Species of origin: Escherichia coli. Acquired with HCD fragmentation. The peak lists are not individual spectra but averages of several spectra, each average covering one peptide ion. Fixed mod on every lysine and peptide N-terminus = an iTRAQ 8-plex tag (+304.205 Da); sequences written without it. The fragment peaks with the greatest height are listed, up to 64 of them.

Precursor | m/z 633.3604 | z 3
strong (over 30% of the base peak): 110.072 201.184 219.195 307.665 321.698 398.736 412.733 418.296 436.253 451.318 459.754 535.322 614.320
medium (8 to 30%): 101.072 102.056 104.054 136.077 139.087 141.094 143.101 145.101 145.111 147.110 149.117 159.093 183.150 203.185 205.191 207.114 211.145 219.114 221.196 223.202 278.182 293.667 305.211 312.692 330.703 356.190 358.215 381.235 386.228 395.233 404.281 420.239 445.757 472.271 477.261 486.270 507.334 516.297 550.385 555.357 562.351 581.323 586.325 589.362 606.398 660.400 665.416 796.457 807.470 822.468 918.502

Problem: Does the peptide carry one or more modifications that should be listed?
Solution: Negative.

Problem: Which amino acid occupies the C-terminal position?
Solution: K, that is, lysine.

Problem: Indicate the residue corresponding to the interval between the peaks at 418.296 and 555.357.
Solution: Subtraction gives 137.061, which matches the residue mass of histidine (H) (137.059).

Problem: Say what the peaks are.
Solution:
451.318	y1 +K
550.385	y2 +V
665.416	y3 +D
796.457	y4 +M
398.736	y4++
418.296	b1 +L
555.357	b2 +H
278.182	b2++
321.698	b3++ +S
395.233	b4++ +F
918.502	b5 +E
459.754	b5++
516.297	b6++ +L
312.692	b3-H2O++
386.228	b4-H2O++
102.056	E immonium
104.054	M immonium
110.072	H immonium
305.211	intact tag

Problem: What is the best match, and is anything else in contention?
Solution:
1. LHSFELAMDVK, very high, 99%